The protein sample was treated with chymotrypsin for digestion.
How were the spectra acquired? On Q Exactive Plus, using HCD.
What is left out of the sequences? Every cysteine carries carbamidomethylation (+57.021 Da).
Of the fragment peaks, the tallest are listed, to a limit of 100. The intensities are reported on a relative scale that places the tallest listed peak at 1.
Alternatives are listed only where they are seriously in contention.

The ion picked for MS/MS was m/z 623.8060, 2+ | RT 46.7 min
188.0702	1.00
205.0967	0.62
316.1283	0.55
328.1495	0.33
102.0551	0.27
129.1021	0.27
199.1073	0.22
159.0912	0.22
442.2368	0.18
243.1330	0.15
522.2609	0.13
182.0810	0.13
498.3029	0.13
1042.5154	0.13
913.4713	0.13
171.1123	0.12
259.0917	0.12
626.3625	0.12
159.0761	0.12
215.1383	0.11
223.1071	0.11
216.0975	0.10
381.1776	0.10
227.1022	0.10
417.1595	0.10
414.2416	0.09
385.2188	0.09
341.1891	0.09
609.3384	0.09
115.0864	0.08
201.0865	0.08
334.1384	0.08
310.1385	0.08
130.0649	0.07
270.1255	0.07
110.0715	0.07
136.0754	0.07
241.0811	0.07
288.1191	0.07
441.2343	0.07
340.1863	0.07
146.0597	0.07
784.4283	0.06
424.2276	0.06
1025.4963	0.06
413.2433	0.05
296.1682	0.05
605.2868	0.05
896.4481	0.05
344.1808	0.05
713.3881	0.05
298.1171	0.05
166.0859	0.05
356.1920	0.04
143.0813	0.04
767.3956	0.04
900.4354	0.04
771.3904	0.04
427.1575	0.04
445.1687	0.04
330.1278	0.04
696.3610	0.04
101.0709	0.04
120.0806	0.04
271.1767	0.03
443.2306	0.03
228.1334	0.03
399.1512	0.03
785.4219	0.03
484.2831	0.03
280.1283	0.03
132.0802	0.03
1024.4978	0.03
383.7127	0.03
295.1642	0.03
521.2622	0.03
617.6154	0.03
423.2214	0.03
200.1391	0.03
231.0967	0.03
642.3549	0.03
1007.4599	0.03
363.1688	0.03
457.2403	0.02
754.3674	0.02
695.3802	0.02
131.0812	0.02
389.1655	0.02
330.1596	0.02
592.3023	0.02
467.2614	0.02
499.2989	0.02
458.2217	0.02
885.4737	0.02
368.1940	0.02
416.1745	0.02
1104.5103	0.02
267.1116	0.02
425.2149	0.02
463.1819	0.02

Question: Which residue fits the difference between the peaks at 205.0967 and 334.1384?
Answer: A residue mass of 129.0426, that of glutamate (E), matches the observed gap of 129.0417.

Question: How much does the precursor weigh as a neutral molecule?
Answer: By the relation M = (m/z − 1.00728) × 2, M is 1245.597 Da.

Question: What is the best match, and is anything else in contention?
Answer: AAKNLQSAEEW
Match probability: 0.99
Other candidates: nothing close

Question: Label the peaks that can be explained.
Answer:
* 205.0967 = y1
* 334.1384 = y2
* 463.1819 = y3
* 143.0813 = b2
* 271.1767 = b3
* 385.2188 = b4
* 498.3029 = b5
* 626.3625 = b6
* 713.3881 = b7
* 784.4283 = b8
* 913.4713 = b9
* 457.2403 = b9++
* 1042.5154 = b10
* 316.1283 = y2-H2O
* 445.1687 = y3-H2O
* 368.1940 = b4-NH3
* 609.3384 = b6-NH3
* 695.3802 = b7-H2O
* 696.3610 = b7-NH3
* 383.7127 = b8-H2O++
* 896.4481 = b9-NH3
* 1024.4978 = b10-H2O
* 1025.4963 = b10-NH3
* 115.0864 = a2
* 885.4737 = a9
* 288.1191 = SAE internal
* 330.1278 = AEE internal
* 356.1920 = NLQ internal
* 416.1745 = QSAE internal
* 417.1595 = SAEE internal
* 484.2831 = KNLQ internal
* 101.0709 = immonium Q
* 102.0551 = immonium E
* 159.0912 = immonium W